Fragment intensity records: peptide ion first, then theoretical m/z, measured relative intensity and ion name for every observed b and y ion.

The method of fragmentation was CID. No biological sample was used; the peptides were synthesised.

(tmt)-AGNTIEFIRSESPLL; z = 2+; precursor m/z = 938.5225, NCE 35
301.207 = 3 = b1
342.239 = 2 = y3
358.229 = 1 = b2
401.227 = 1 = y7²⁺
429.271 = 2 = y4
457.769 = 1 = y8²⁺
472.272 = 5 = b3
531.303 = 1 = y9²⁺
558.313 = 1 = y5
573.319 = 6 = b4
616.353 = 7 = b9²⁺
645.345 = 3 = y6
652.366 = 1 = y11²⁺
659.869 = 5 = b10²⁺
686.403 = 11 = b5
702.890 = 7 = y12²⁺
724.391 = 13 = b11²⁺
759.912 = 9 = y13²⁺
767.907 = 17 = b12²⁺
788.422 = 9 = y14²⁺
801.446 = 13 = y7
815.446 = 30 = b6
816.433 = 26 = b13²⁺
872.975 = 100 = b14²⁺
914.531 = 10 = y8
962.514 = 8 = b7
1061.599 = 10 = y9
1075.599 = 7 = b8
1190.642 = 9 = y10
1231.700 = 2 = b9
1303.726 = 5 = y11
1318.732 = 2 = b10
1404.773 = 5 = y12
1447.774 = 2 = b11
1518.816 = 4 = y13
1534.806 = 4 = b12
1575.838 = 8 = y14

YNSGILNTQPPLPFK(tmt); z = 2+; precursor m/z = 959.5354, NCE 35
376.276 = 6 = y1
523.344 = 4 = y2
535.251 = 1 = b5
620.397 = 19 = y3
648.335 = 2 = b6
692.414 = 4 = y10²⁺
733.481 = 2 = y4
748.956 = 1 = y11²⁺
762.378 = 1 = b7
777.466 = 2 = y12²⁺
820.982 = 2 = y13²⁺
830.534 = 6 = y5
863.426 = 3 = b8
878.004 = 3 = y14²⁺
927.586 = 100 = y6
991.484 = 8 = b9
1055.645 = 4 = y7
1156.693 = 5 = y8
1270.736 = 6 = y9
1298.674 = 4 = b12
1383.820 = 3 = y10
1395.727 = 3 = b13
1542.795 = 2 = b14

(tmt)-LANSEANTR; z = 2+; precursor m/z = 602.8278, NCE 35
175.119 = 11 = y1
231.127 = 4 = y4²⁺
276.167 = 5 = y2
343.254 = 47 = b1
390.210 = 4 = y3
414.291 = 26 = b2
431.704 = 7 = y8²⁺
461.247 = 91 = y4
528.334 = 24 = b3
590.289 = 7 = y5
615.366 = 14 = b4
677.321 = 17 = y6
744.409 = 100 = b5
791.364 = 39 = y7
815.446 = 43 = b6
862.401 = 99 = y8
929.489 = 37 = b7
1030.537 = 36 = b8

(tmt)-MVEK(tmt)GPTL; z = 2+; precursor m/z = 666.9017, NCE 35
330.202 = 2 = y3
361.211 = 22 = b1
387.224 = 1 = y4
437.266 = 1 = y6²⁺
460.279 = 32 = b2
473.793 = 49 = b4²⁺
486.800 = 3 = y7²⁺
502.304 = 34 = b5²⁺
550.831 = 6 = b6²⁺
589.322 = 37 = b3
601.354 = 100 = b7²⁺
744.482 = 34 = y5
873.524 = 23 = y6
946.580 = 4 = b4
972.593 = 37 = y7
1003.601 = 8 = b5

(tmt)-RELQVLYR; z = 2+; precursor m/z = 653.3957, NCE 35
338.182 = 12 = y2
339.700 = 2 = y5²⁺
378.732 = 11 = b4²⁺
386.271 = 41 = b1
428.266 = 22 = b5²⁺
451.266 = 12 = y3
484.808 = 68 = b6²⁺
515.314 = 23 = b2
550.335 = 12 = y4
566.340 = 100 = b7²⁺
628.398 = 9 = b3
678.393 = 8 = y5
756.457 = 13 = b4
791.477 = 53 = y6
855.525 = 21 = b5
920.520 = 90 = y7
968.609 = 45 = b6
1131.672 = 99 = b7

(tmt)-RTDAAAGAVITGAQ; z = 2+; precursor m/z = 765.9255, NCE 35
376.183 = 3 = y4
386.271 = 2 = b1
436.743 = 4 = b7²⁺
472.262 = 22 = b8²⁺
489.267 = 2 = y5
521.796 = 43 = b9²⁺
578.338 = 43 = b10²⁺
602.346 = 24 = b3
628.862 = 29 = b11²⁺
657.372 = 52 = b12²⁺
673.383 = 3 = b4
692.891 = 100 = b13²⁺
716.394 = 1 = y8
744.420 = 8 = b5
787.431 = 2 = y9
815.457 = 7 = b6
872.479 = 4 = b7
943.516 = 10 = b8
1042.584 = 26 = b9
1155.668 = 22 = b10
1256.716 = 3 = b11
1313.737 = 2 = b12
1384.775 = 3 = b13

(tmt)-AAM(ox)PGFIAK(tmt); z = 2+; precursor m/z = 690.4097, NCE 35
301.207 = 19 = b1
372.244 = 29 = b2
376.276 = 27 = y1
431.273 = 3 = y6²⁺
447.313 = 24 = y2
504.791 = 2 = y7²⁺
519.280 = 41 = b3
560.397 = 15 = y3
616.333 = 3 = b4
673.354 = 5 = b5
707.465 = 6 = y4
764.487 = 5 = y5
820.422 = 10 = b6
861.540 = 100 = y6
933.507 = 12 = b7
1004.544 = 13 = b8
1008.575 = 10 = y7
1079.612 = 10 = y8

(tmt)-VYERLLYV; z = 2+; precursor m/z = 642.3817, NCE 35
281.150 = 20 = y2
329.239 = 30 = b1
389.226 = 51 = b4²⁺
396.734 = 7 = y6²⁺
445.768 = 27 = b5²⁺
492.302 = 19 = b2
502.311 = 45 = b6²⁺
507.318 = 1 = y4
583.842 = 100 = b7²⁺
621.345 = 53 = b3
663.419 = 41 = y5
777.446 = 6 = b4
792.461 = 11 = y6
890.530 = 3 = b5
955.525 = 70 = y7
1003.614 = 13 = b6
1166.677 = 3 = b7

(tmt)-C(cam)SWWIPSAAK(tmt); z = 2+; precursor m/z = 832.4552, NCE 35
376.276 = 7 = y1
390.201 = 5 = b1
447.313 = 5 = y2
477.233 = 5 = b2
518.350 = 4 = y3
605.382 = 3 = y4
663.312 = 16 = b3
702.435 = 100 = y5
815.519 = 18 = y6
849.392 = 40 = b4
962.476 = 57 = b5
1001.598 = 14 = y7
1146.560 = 2 = b7
1187.677 = 4 = y8
1217.598 = 2 = b8
1274.709 = 6 = y9
1288.635 = 3 = b9

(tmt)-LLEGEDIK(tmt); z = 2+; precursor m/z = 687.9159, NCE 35
343.254 = 12 = b1
376.276 = 17 = y1
460.250 = 4 = y6²⁺
489.360 = 98 = y2
516.792 = 1 = y7²⁺
604.387 = 11 = y3
771.445 = 10 = b5
790.451 = 1 = y5
886.472 = 100 = b6
999.556 = 9 = b7
1032.578 = 25 = y7

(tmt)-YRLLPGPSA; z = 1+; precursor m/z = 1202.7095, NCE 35
393.234 = 19 = b1
428.214 = 19 = y5
541.298 = 8 = y6
549.335 = 62 = b2
662.419 = 42 = b3
775.503 = 100 = b4
810.483 = 15 = y8
872.556 = 8 = b5
929.577 = 38 = b6
1026.630 = 12 = b7
1113.662 = 81 = b8

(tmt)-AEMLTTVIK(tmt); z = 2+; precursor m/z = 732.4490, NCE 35
301.207 = 21 = b1
376.276 = 92 = y1
430.250 = 75 = b2
489.360 = 92 = y2
561.290 = 83 = b3
588.428 = 43 = y3
674.374 = 95 = b4
689.476 = 59 = y4
775.422 = 43 = b5
790.524 = 100 = y5
876.470 = 36 = b6
903.608 = 57 = y6
975.538 = 47 = b7
1034.648 = 53 = y7
1088.622 = 52 = b8
1163.691 = 28 = y8